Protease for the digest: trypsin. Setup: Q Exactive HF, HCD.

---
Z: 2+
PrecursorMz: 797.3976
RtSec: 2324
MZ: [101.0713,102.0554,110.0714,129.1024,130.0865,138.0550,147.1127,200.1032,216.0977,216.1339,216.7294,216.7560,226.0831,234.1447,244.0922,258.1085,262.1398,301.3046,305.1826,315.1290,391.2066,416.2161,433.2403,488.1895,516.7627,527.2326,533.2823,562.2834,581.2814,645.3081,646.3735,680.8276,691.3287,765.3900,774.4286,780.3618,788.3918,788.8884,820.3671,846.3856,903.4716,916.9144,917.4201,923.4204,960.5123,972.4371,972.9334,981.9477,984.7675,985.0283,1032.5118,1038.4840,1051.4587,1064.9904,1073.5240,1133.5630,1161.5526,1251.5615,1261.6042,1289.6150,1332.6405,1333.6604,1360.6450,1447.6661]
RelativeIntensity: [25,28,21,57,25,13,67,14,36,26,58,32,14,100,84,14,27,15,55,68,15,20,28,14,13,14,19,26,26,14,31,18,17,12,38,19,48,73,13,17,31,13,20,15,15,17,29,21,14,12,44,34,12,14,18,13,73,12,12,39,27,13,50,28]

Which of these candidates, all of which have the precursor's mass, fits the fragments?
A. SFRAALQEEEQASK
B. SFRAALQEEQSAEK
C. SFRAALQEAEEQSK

A = SFRAALQEEEQASK.

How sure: 0.99
Identified fragments: 147.1127 is y1, 234.1447 is y2, 305.1826 is y3, 433.2403 is y4, 562.2834 is y5, 691.3287 is y6, 820.3671 is y7, 391.2066 is b3, 533.2823 is b5, 646.3735 is b6, 774.4286 is b7, 903.4716 is b8, 1032.5118 is b9, 516.7627 is b9^2+, 1161.5526 is b10, 581.2814 is b10^2+, 1289.6150 is b11, 645.3081 is b11^2+, 1360.6450 is b12, 680.8276 is b12^2+, 1447.6661 is b13, 129.1024 is y1-18, 130.0865 is y1-17, 216.1339 is y2-18, 416.2161 is y4-17, 1133.5630 is a10, 788.3918 is precursor-18^2+, 788.8884 is precursor-17^2+, 200.1032 is int. QA, 258.1085 is int. QE, 101.0713 is immonium Q, 102.0554 is immonium E